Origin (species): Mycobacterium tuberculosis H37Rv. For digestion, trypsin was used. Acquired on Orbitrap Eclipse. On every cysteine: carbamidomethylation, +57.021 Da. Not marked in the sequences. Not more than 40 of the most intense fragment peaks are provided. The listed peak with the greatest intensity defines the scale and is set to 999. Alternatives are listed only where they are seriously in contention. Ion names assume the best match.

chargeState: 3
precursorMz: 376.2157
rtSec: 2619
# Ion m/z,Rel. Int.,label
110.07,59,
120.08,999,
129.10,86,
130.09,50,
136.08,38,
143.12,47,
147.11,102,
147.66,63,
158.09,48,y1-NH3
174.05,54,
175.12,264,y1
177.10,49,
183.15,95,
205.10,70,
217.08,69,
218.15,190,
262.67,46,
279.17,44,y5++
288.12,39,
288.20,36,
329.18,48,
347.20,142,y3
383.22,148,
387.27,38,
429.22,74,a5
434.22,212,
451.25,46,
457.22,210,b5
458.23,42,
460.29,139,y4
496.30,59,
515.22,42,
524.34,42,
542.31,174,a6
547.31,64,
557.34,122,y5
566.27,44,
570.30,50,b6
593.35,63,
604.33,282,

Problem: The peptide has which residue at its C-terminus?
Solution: R, arginine.

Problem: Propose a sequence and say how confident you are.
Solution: ARDGGIPLTAR (prob. 99%)

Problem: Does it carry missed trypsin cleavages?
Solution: No cut occurred after R2, so the count is 1.

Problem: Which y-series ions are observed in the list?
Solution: y1, y3, y4 and y5.

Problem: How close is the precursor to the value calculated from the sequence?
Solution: The error is -0.2 ppm relative to the theoretical m/z of 376.2158.

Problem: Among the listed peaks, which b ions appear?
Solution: b5 and b6.